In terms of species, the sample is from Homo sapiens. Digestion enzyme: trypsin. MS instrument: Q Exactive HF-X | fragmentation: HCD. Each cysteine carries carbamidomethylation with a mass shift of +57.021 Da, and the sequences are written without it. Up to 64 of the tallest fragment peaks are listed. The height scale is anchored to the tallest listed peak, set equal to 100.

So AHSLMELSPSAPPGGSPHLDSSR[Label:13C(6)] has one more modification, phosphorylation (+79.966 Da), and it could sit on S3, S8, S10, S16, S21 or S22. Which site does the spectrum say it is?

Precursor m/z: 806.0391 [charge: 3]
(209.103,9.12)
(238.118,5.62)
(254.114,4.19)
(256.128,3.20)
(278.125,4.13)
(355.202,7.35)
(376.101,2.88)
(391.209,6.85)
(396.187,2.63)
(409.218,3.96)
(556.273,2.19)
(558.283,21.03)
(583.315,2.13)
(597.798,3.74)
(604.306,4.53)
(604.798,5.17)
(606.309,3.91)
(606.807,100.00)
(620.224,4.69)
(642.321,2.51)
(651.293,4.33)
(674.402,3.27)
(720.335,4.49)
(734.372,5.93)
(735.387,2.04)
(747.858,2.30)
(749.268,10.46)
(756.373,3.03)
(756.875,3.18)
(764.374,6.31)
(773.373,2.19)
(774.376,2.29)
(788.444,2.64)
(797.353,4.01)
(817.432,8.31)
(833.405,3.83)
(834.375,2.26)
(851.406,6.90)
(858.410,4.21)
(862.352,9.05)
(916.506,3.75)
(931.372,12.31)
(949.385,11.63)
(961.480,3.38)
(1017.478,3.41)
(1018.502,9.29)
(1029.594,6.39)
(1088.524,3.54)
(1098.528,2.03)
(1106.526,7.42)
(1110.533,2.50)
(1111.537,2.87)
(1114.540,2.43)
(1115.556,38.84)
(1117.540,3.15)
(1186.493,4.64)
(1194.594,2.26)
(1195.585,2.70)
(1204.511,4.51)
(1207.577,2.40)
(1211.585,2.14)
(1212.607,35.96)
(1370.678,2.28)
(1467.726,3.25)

The modification is located at S3, i.e. AHS[Phospho]LMELSPSAPPGGSPHLDSSR[Label:13C(6)]. The fragment evidence, b5+ at 620.224, b6+ at 749.268 and b7+ at 862.352, agrees with S3 but not with S8. S3 fits b6+ at 749.268, b7+ at 862.352 and b8+ at 949.385; the alternative, S10, fails to. The evidence from y12++ at 606.807, y11+ at 1115.556 and y12+ at 1212.607 fits S3 and not S16.

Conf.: almost certain
Peak identities:
  606.807 y12++
  1115.556 y11+
  1212.607 y12+
  558.283 y11++
  931.372 b8-H2O+
  949.385 b8+
  749.268 b6+
  1018.502 y10+
  209.103 b2+
  862.352 b7+
  817.432 y7+
  1106.526 b11-H3PO4+
  355.202 y3+
  851.406 b8-H3PO4+
  391.209 b4-H3PO4+
  764.374 b7-H3PO4+
  734.372 y15++
  238.118 internal PSA-H2O
  620.224 b5+
  1186.493 b11-H2O+
  1204.511 b11+
  651.293 b12++
  278.125 b3-H3PO4+
  409.218 y7++
  597.798 y12-H2O++
  961.480 y9+
  1467.726 y15+
  256.128 internal PSA
  376.101 b3+
  1195.585 y12-NH3+
  396.187 internal PPGGS
  642.321 y13++
  1370.678 y14+
  1194.594 y12-H2O+
  773.373 p-H3PO4+++
  583.315 y5+
  1098.528 y11-NH3+